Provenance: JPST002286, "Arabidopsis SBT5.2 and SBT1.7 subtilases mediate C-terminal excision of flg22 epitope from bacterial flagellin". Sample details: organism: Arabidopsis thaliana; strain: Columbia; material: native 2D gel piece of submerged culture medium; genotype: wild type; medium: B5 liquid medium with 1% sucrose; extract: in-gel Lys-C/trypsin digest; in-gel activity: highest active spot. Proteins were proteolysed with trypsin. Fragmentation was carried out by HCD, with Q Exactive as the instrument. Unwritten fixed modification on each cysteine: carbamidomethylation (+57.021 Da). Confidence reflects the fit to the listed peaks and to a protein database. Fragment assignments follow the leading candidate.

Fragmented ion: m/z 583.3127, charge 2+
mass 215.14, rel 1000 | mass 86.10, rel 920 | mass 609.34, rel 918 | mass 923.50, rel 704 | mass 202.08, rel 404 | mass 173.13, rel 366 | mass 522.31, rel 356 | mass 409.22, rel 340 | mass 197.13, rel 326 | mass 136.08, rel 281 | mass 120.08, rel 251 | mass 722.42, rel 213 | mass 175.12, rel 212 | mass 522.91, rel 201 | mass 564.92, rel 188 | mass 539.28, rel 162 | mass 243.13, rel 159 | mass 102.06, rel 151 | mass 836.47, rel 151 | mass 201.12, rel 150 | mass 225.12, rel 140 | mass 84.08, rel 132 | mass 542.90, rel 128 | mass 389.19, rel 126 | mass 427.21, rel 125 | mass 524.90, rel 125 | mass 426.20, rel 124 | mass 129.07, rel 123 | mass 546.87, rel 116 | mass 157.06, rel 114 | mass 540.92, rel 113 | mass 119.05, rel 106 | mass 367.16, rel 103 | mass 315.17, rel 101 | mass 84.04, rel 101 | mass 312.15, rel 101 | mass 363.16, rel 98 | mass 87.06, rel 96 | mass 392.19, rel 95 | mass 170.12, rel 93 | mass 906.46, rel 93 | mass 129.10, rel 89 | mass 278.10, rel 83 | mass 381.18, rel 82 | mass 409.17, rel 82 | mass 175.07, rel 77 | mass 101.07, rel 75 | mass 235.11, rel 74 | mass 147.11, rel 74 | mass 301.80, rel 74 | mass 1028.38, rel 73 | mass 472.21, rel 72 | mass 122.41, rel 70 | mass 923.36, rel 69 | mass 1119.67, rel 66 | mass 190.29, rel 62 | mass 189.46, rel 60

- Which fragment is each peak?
  m/z 175.12: y1 +R
m/z 409.22: y3 +SF
m/z 522.31: y4 +I
m/z 609.34: y5 +S
m/z 722.42: y6 +L
m/z 836.47: y7 +N
m/z 923.50: y8 +S
m/z 243.13: b2 +EI
m/z 392.19: y3-NH3
m/z 906.46: y8-NH3
m/z 225.12: b2-H2O
m/z 312.15: b3-H2O
m/z 426.20: b4-H2O
m/z 539.28: b5-H2O
m/z 102.06: a1
m/z 215.14: a2
m/z 173.13: internal-IS-CO
m/z 201.12: internal-IS
m/z 202.08: internal-SN
m/z 235.11: internal-SF
m/z 315.17: internal-ISN
m/z 84.04: imm(E-H2O)
m/z 86.10: imm(L/I)
m/z 87.06: imm(N)
m/z 120.08: imm(F)

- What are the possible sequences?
  EISNLSISFR
P(correct): 99%